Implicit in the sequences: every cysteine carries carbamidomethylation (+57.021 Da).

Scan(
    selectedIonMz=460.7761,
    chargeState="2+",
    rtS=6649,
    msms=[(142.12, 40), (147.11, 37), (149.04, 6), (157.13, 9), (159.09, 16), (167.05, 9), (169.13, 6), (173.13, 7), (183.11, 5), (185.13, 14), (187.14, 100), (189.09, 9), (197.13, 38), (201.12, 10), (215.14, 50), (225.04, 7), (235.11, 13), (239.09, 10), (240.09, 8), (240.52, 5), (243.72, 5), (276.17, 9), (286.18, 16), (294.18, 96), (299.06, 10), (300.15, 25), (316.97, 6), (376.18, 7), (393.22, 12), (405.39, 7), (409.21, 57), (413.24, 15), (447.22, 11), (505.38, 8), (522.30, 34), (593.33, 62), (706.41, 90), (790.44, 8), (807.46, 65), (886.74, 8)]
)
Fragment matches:
147.11	y1 +K
294.18	y2 +F
409.21	y3 +D
522.30	y4 +I
593.33	y5 +A
706.41	y6 +L
807.46	y7 +T
215.14	b2 +IT
276.17	y2-H2O
790.44	y7-NH3
197.13	b2-H2O
187.14	a2
157.13	int. LA-CO
185.13	int. LA
286.18	int. TLA
300.15	int. AID
376.18	int. IDF
413.24	int. LAID
447.22	int. AIDF
Assignment: ITLAIDFK - 99%
Modified residues: none
Elemental formula: C44H73N9O12
Error: -0.2 ppm
Intensity explained: 78%
Bonds covered: 7 of 7
Organism: Bdellovibrio bacteriovorus
Neutral mass: 919.538 Da
Residues the ladder does not order: none

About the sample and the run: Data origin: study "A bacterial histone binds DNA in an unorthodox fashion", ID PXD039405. Digestion was done with trypsin. Fragmentation was done with HCD.